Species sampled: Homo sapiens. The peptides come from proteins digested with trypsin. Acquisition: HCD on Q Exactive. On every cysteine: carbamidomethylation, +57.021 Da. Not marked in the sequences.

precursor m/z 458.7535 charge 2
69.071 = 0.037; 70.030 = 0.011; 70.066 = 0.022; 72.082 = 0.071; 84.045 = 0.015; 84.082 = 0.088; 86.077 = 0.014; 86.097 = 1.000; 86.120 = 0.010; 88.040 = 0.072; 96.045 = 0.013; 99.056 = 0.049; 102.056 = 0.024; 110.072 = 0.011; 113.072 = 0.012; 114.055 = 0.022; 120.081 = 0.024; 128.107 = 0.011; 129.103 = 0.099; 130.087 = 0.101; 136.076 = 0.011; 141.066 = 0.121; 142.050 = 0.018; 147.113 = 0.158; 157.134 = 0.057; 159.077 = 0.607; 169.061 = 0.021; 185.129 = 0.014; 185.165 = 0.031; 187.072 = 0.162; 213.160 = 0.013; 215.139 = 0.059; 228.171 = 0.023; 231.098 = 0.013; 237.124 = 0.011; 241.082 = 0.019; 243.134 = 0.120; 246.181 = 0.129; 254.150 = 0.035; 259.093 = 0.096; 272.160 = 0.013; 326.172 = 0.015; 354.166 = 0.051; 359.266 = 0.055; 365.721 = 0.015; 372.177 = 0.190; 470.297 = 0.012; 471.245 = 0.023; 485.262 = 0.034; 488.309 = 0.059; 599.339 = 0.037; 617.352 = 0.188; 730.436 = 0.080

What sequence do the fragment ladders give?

Given a precursor m/z of 458.7535 and a charge of 2+, the neutral mass equals 915.492 Da.

The y ions, taken from the C-terminus, build up from water plus a proton (19.018):
y1 147.113: +128.095 = K
y2 246.181: +99.068 = V
y3 359.266: +113.085 = L/I
y4 488.309: +129.043 = E
y5 617.352: +129.043 = E
y6 730.436: +113.084 = L/I
Gap from the last y ion to MH+: 186.06 = a gap (could be W, or A + D, or E + G, in either order)

Sequence with mass gaps: [186.06]LEELVK. Any L could be I.

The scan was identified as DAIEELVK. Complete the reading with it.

Gap 186.06 -> DA (186.064)
Its calculated mass is 915.491 Da, and the precursor gives 915.492.

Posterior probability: 0.99
Annotation: 86.097 (imm L/I), 159.077 (a2), 372.177 (internal-IEE), 617.352 (y5), 187.072 (b2), 147.113 (y1), 246.181 (y2), 243.134 (internal-IE), 130.087 (y1-17), 129.103 (y1-18), 259.093 (internal-EE), 84.082 (imm K-17), 730.436 (y6), 88.040 (a1), 72.082 (imm V), 215.139 (internal-IE-28), 488.309 (y4), 157.134 (internal-AI-28), 359.266 (y3), 354.166 (internal-IEE-18), 599.339 (y5-18), 485.262 (internal-IEEL), 185.165 (internal-LV-28), 102.056 (imm E), 471.245 (internal-EELV), 228.171 (y2-18), 169.061 (b2-18), 241.082 (internal-EE-18), 365.721 (y6^2), 84.045 (imm E-18), 185.129 (internal-AI), 213.160 (internal-LV), 272.160 (a3), 231.098 (internal-EE-28), 470.297 (y4-18)